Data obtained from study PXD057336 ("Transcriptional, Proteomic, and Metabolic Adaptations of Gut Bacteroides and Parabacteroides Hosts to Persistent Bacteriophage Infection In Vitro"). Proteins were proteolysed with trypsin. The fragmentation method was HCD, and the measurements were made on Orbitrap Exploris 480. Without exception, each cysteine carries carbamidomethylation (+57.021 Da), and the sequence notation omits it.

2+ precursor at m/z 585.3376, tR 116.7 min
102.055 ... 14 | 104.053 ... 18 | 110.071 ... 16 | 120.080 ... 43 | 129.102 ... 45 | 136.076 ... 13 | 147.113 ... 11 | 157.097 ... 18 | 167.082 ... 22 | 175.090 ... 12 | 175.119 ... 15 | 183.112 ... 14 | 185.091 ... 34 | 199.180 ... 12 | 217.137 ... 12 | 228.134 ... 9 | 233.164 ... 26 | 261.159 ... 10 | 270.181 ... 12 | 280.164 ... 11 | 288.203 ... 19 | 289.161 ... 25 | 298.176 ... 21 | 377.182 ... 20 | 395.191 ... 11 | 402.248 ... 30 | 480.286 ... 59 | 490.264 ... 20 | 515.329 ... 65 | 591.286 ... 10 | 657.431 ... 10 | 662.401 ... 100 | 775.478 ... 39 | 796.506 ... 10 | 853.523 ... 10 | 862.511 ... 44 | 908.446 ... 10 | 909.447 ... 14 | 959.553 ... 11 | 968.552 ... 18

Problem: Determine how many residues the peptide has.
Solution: Number of residues: 10.

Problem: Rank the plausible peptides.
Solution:
- (-17.03)-QVPSIFLINR 0.99

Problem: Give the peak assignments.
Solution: 175.119 is y1 +R, 289.161 is y2 +N, 402.248 is y3 +I, 515.329 is y4 +L, 662.401 is y5 +F, 775.478 is y6 +I, 862.511 is y7 +S, 480.286 is y8++ +P, 395.191 is b4, 377.182 is b4-H2O, 490.264 is b5-H2O, 183.112 is a2, 280.164 is a3, 157.097 is int PS-CO, 167.082 is int PS-H2O, 185.091 is int PS, 228.134 is int IN, 233.164 is int IF-CO, 261.159 is int IF, 298.176 is int PSI, 120.080 is Imm-F